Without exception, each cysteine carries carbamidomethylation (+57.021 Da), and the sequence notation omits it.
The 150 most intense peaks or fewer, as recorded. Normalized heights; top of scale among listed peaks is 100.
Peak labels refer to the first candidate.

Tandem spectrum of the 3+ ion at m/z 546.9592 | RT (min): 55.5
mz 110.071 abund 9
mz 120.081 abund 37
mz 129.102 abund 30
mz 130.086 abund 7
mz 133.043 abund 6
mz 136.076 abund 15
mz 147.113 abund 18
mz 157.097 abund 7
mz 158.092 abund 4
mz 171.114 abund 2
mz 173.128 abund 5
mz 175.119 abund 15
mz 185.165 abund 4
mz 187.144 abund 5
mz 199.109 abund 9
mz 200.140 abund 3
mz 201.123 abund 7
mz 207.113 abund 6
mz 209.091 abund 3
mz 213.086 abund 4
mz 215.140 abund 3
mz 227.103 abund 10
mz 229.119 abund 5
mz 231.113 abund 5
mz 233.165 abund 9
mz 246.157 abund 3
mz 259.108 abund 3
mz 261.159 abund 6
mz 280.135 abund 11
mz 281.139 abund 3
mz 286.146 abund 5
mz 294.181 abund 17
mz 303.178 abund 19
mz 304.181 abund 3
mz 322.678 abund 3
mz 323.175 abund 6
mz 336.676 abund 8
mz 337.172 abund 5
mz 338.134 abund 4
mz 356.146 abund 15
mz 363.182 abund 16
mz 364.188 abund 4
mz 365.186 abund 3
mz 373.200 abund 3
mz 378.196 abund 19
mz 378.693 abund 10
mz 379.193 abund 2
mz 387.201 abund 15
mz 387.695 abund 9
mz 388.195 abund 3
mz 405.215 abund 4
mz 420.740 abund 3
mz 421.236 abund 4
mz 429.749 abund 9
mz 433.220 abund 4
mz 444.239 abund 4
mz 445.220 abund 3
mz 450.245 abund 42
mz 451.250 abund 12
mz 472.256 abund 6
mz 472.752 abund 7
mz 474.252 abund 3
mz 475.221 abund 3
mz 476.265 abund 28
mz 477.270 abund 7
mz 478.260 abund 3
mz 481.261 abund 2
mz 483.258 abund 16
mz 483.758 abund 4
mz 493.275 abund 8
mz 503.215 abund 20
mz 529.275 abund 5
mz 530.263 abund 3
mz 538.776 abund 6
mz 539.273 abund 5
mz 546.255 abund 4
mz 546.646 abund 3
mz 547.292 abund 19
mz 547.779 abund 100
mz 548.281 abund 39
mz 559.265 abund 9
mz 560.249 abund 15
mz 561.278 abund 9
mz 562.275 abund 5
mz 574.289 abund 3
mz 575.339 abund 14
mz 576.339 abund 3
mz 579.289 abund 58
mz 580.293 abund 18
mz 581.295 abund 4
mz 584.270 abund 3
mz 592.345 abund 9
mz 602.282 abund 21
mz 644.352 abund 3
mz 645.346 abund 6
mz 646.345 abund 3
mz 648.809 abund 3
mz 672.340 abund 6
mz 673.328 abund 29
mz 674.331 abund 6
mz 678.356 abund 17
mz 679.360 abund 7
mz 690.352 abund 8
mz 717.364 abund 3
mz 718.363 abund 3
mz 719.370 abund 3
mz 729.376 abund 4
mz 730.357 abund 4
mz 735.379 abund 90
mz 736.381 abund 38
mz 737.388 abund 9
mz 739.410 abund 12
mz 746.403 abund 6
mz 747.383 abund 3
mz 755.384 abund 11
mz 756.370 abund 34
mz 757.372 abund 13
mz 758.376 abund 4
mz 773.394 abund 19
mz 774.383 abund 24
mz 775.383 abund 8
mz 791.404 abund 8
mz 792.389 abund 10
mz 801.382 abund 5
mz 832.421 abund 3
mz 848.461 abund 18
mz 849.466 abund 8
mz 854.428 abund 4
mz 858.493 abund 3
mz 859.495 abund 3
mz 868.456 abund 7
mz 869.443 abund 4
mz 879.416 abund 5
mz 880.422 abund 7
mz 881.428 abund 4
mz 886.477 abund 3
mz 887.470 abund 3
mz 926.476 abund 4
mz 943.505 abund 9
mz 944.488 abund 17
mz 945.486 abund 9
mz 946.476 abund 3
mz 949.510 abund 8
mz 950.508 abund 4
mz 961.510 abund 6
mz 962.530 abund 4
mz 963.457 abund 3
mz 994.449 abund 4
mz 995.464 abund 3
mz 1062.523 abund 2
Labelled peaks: 110.07 -> H immonium, 120.08 -> F immonium, 129.10 -> int. GV-CO, 157.10 -> int. GV, 158.09 -> y1-NH3, 171.11 -> int. IG, 175.12 -> y1, 187.14 -> int. LT-CO, 201.12 -> int. DL-CO, 209.09 -> b2-NH3, 215.14 -> int. LT, 229.12 -> int. DL, 246.16 -> y2, 280.14 -> b5-H2O 2+, 303.18 -> y3, 304.18 -> y3 iso1, 336.68 -> b6-H2O 2+, 337.17 -> b6-NH3 2+, 387.20 -> b7-H2O 2+, 387.70 -> b7-NH3 2+, 388.20 -> b7-NH3 2+ iso1, 433.22 -> y4-NH3, 444.24 -> b4-H2O, 445.22 -> b4-NH3, 450.25 -> y4, 451.25 -> y4 iso1, 472.26 -> b9-H2O 2+, 481.26 -> b9 2+, 559.27 -> b5-H2O, 560.25 -> b5-NH3, 561.28 -> y5-H2O, 579.29 -> y5, 580.29 -> y5 iso1, 581.30 -> y5 iso2, 672.34 -> b6-H2O, 673.33 -> b6-NH3, 674.33 -> b6-NH3 iso1, 678.36 -> y6, 679.36 -> y6 iso1, 690.35 -> b6, 717.36 -> y7-H2O, 735.38 -> y7, 736.38 -> y7 iso1, 737.39 -> y7 iso2, 773.39 -> b7-H2O, 774.38 -> b7-NH3, 775.38 -> b7-NH3 iso1, 791.40 -> b7, 848.46 -> y8, 849.47 -> y8 iso1, 886.48 -> b8-H2O, 887.47 -> b8-NH3, 943.51 -> b9-H2O, 944.49 -> b9-NH3, 945.49 -> b9-NH3 iso1, 949.51 -> y9, 950.51 -> y9 iso1, 961.51 -> b9
ID: QPVHDLTIGVEFGAR
Posterior probability: 0.99
Precursor error: +2.0 ppm
Explained intensity: 49%
Bonds covered: 9 of 14
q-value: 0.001
Precursor neutral mass: 1637.856 Da
Termini: one end was not made by the enzyme

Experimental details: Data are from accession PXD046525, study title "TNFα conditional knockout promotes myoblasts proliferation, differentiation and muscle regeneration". Species sampled: Mus musculus. Experimental condition: material: primary myoblasts; genotype: floxed control (Tnf flox); time: 2 days differentiation; extract: cytoplasmic protein fraction. Digestion of the proteins employed trypsin. Mass spectrometer Orbitrap Exploris 480, fragmentation HCD.